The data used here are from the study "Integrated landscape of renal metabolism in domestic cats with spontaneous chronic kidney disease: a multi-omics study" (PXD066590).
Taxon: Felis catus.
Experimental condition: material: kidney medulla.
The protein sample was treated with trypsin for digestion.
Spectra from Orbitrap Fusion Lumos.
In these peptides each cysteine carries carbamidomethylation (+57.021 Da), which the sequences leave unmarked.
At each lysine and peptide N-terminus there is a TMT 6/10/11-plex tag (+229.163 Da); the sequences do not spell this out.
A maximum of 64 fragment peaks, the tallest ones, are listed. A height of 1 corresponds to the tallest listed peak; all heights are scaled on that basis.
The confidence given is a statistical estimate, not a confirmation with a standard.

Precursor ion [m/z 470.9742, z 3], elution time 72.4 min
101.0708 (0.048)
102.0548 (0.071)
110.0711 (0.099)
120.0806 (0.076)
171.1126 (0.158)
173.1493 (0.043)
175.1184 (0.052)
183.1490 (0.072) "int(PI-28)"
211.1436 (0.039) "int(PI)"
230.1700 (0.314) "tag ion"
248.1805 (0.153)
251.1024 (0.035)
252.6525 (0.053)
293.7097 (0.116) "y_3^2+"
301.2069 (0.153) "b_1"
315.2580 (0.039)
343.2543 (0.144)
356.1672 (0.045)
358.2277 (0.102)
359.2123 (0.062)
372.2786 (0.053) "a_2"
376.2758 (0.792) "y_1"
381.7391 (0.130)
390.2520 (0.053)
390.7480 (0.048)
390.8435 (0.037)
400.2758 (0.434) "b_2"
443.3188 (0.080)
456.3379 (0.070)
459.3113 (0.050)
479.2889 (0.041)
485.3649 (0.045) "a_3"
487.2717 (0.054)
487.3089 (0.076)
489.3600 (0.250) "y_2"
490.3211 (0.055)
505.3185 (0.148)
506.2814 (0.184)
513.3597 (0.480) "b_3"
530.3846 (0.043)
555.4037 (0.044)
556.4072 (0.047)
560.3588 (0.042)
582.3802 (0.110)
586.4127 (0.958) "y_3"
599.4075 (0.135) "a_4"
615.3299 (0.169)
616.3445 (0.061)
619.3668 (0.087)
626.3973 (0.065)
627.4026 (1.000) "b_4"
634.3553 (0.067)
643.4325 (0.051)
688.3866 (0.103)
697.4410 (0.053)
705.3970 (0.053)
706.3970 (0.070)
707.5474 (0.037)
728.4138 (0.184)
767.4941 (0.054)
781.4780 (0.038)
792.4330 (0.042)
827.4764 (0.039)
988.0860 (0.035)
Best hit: AVLNPTPIK (confidence 0.99)
Chemical formula: C60[13C]8H117N13[15N]2O16
Theoretical neutral mass: 1409.9012 Da
Bonds covered: 7 of 8
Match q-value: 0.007
Organism: Felis catus
Precursor neutral mass: 1409.901 Da
Residues the ladder does not order: P5-T6